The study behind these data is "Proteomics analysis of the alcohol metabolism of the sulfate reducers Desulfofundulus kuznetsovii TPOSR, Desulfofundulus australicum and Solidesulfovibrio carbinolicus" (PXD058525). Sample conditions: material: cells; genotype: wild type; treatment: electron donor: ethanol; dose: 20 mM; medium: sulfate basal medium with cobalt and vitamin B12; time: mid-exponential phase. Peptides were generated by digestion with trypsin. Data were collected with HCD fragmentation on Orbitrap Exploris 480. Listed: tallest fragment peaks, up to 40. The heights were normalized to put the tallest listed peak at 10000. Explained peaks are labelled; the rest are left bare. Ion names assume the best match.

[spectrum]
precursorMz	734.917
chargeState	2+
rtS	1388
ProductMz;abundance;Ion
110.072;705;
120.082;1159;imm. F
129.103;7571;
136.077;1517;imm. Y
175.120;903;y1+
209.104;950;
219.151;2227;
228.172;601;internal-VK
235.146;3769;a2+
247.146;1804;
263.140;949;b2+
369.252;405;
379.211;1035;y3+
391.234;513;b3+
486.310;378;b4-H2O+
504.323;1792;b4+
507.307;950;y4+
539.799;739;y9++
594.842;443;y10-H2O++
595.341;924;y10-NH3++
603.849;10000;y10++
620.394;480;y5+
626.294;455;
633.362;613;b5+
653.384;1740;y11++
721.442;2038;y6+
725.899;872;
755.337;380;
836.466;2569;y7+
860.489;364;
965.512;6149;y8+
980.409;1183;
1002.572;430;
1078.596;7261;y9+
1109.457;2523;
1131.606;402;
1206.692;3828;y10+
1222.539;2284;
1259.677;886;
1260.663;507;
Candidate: YVKLEDTIKGFR
Posterior probability: 0.99
Modifications: none; Chemical formula: C68H109N17O19; Explained intensity: 68%; Backbone bonds with an ion: 10 of 11; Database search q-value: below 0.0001; Neutral mass: 1467.819 Da; Order taken from the database: G10-F11